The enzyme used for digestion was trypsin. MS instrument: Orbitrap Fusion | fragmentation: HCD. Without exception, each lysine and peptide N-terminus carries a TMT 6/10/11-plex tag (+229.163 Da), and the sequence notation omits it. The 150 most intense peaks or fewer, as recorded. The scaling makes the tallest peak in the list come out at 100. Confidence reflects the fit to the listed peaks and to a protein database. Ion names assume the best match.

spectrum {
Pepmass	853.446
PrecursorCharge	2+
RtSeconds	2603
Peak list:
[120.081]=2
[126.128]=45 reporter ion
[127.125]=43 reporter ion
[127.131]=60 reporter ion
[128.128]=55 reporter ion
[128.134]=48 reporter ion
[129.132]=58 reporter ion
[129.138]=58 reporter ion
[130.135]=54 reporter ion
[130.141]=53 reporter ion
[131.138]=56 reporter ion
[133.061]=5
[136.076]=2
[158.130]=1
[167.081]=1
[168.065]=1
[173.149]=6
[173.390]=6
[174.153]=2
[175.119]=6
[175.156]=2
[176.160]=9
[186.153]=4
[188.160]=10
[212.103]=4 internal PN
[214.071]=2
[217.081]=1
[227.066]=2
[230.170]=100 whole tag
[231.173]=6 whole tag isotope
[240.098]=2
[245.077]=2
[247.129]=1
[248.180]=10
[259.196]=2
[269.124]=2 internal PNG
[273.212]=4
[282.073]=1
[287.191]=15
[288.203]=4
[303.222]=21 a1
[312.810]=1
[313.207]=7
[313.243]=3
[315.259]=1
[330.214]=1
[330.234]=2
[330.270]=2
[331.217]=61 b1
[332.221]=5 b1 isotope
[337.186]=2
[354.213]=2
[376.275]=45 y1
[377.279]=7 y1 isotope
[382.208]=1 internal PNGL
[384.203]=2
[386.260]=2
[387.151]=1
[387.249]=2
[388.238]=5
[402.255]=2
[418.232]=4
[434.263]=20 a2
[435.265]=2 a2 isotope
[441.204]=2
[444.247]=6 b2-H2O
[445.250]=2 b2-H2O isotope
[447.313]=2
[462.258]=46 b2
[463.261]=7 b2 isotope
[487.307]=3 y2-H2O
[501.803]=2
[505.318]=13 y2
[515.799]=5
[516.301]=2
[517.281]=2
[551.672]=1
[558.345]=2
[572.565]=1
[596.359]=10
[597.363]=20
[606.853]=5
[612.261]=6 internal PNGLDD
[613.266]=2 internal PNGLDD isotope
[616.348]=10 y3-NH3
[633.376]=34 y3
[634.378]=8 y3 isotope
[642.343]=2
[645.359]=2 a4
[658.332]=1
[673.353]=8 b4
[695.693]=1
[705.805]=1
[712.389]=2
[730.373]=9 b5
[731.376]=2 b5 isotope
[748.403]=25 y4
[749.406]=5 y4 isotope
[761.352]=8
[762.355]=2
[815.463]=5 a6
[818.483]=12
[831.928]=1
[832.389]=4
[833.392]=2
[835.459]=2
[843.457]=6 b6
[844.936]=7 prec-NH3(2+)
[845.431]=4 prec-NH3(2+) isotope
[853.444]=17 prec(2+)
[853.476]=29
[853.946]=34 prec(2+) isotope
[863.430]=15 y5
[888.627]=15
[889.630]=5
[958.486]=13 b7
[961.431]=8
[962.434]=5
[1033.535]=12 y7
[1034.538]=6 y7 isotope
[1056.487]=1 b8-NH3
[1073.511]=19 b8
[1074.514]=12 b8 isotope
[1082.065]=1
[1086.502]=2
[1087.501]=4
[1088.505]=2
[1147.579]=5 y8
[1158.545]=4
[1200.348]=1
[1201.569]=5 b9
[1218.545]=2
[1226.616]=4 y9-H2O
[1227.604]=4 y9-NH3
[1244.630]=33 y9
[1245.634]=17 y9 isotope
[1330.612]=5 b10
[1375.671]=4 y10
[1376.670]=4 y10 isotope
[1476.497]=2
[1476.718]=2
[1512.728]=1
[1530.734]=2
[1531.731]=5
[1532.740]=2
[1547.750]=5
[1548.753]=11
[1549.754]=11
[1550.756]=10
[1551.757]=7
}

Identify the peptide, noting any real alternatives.
TMPNGLDDQEK, very high